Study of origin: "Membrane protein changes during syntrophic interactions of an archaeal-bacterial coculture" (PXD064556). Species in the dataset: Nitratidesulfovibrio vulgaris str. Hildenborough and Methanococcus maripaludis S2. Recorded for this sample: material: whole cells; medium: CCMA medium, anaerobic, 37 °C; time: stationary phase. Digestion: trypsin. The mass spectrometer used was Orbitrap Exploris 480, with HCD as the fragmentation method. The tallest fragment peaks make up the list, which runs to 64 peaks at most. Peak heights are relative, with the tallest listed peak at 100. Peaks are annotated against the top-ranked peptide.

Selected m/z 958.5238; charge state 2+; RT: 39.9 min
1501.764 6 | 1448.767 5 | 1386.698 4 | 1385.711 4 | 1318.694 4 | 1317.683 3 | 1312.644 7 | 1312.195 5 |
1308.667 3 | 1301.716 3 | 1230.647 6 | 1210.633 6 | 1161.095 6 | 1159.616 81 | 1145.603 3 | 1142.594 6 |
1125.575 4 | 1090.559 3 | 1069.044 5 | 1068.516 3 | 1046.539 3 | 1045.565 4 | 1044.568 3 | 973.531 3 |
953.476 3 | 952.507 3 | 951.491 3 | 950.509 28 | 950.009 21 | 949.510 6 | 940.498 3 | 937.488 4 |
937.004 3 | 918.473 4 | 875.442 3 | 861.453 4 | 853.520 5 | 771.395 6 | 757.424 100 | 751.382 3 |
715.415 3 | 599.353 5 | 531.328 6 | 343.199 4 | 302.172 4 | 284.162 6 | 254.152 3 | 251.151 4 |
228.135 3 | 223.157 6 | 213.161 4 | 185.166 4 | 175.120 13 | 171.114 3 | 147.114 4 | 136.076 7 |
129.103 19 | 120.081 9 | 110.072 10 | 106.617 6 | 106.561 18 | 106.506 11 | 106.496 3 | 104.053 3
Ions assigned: y1 +R 175.120, y5 531.328, y7 +PE 757.424, y10 +FAD 1090.559, y12 +NL 1317.683, b5 599.353, b10 1159.616, b12 +PE 1385.711, b10-NH3 1142.594, p-H2O 2+ 949.510, p-NH3 2+ 950.009, int(NL) 228.135, immonium F 120.081, p-NH3 2+ 13C 950.509, y12 13C 1318.694
Matches:
1. RLSLENLFADPETALAR [90%]
Monoisotopic mass: 1915.0163 Da | Precursor error: +8.7 ppm | Intensity explained: 55% | Backbone bonds with an ion: 5 of 16 | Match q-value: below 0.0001 | Source protein: DUF3298 domain-containing protein (DVU_2619, Q728I4) | Position in protein: 145-161 | Taxon: Nitratidesulfovibrio vulgaris | Precursor neutral mass: 1915.033 Da | Stretches of unproven order: R1-E5, N6-L7, F8-D10, P11-E12, T13-A16